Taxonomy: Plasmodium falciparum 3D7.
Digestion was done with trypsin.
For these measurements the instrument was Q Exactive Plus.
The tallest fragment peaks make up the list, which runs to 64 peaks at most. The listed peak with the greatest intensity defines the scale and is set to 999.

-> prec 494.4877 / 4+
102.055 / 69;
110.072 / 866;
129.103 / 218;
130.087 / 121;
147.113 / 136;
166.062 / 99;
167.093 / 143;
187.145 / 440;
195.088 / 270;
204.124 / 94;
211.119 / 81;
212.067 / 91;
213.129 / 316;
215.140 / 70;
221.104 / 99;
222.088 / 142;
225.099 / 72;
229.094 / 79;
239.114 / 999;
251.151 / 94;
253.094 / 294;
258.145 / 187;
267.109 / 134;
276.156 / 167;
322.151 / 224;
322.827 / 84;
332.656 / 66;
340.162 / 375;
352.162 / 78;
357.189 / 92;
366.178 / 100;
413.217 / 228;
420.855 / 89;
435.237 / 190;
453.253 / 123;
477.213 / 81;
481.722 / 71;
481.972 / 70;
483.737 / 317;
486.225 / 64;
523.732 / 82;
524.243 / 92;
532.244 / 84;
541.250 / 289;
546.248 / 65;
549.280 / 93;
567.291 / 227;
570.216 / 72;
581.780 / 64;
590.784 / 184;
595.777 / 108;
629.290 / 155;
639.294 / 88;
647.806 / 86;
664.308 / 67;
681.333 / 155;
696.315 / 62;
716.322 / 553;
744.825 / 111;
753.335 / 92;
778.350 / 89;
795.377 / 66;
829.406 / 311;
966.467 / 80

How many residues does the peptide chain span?
Residues: 17.

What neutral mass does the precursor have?
Subtract 1.00728 from the m/z and multiply the result by 4: 1973.922 Da.

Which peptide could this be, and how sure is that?
THTINNNVN(deam)HLSSEHEK
P(correct): 0.99
Next best: -

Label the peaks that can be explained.
147.113 = y1, 276.156 = y2, 413.217 = y3, 629.290 = y5, 716.322 = y6, 829.406 = y7, 966.467 = y8, 483.737 = y8²⁺, 322.827 = y8³⁺, 541.250 = y9²⁺, 590.784 = y10²⁺, 647.806 = y11²⁺, 239.114 = b2, 340.162 = b3, 567.291 = b5, 681.333 = b6, 795.377 = b7, 129.103 = y1-H2O, 130.087 = y1-NH3, 258.145 = y2-H2O, 524.243 = y4-H2O, 532.244 = y9-H2O²⁺, 581.780 = y10-H2O²⁺, 639.294 = y11-NH3²⁺, 696.315 = y12-NH3²⁺, 753.335 = y13-NH3²⁺, 221.104 = b2-H2O, 322.151 = b3-H2O, 435.237 = b4-H2O, 549.280 = b5-H2O, 664.308 = b6-NH3, 332.656 = b6-NH3²⁺, 778.350 = b7-NH3, 211.119 = a2, 187.145 = internal TI-CO, 215.140 = internal TI, 225.099 = internal N(deam)H-CO, 229.094 = internal NN, 251.151 = internal HL, 253.094 = internal N(deam)H, 267.109 = internal EH, 352.162 = internal VN(deam)H, 366.178 = internal N(deam)HL, 102.055 = imm E, 110.072 = imm H

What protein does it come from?
Uncharacterized protein (PF3D7_1404200, Q8IM52), residues 43 to 59.